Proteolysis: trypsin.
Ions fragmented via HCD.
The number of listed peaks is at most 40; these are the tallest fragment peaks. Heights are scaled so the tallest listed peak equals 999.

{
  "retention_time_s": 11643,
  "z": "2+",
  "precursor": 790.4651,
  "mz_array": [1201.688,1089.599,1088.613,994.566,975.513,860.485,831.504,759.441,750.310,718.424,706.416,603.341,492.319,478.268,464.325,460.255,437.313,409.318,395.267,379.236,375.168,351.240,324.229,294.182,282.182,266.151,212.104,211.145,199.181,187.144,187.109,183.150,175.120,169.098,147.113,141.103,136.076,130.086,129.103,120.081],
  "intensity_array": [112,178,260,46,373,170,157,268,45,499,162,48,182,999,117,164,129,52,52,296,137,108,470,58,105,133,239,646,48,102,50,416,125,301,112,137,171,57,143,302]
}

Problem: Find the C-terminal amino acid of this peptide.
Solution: That is lysine (K).

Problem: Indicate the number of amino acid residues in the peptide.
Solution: Residues: 15.

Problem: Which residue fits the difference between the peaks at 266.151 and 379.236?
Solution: Spacing 113.085 -> leucine or isoleucine (L/I), residue mass 113.084.

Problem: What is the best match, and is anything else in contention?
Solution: PAPLLLN(deam)TPAIPSFK
Conf.: 99%
Other candidates: nothing close

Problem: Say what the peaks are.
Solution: 120.081 -> F immonium, 129.103 -> y1-H2O, 130.086 -> y1-NH3, 141.103 -> a2, 147.113 -> y1, 169.098 -> b2, 183.150 -> int. PL-CO, 211.145 -> int. PL, 266.151 -> b3, 282.182 -> int. APL, 294.182 -> y2, 324.229 -> int. PLL, 351.240 -> a4, 379.236 -> b4, 395.267 -> int. APLL, 437.313 -> int. PLLL, 460.255 -> y4-H2O, 464.325 -> a5, 478.268 -> y4, 492.319 -> b5, 706.416 -> y13^2, 759.441 -> y7, 860.485 -> y8, 975.513 -> y9, 1201.688 -> y11

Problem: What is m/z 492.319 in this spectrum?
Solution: The signal at m/z 492.319 corresponds to b5, namely the first 5 residues (PAPLL), charge 1+.

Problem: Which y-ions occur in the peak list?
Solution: y1, y2, y4, y7, y8, y9, y11 and y13.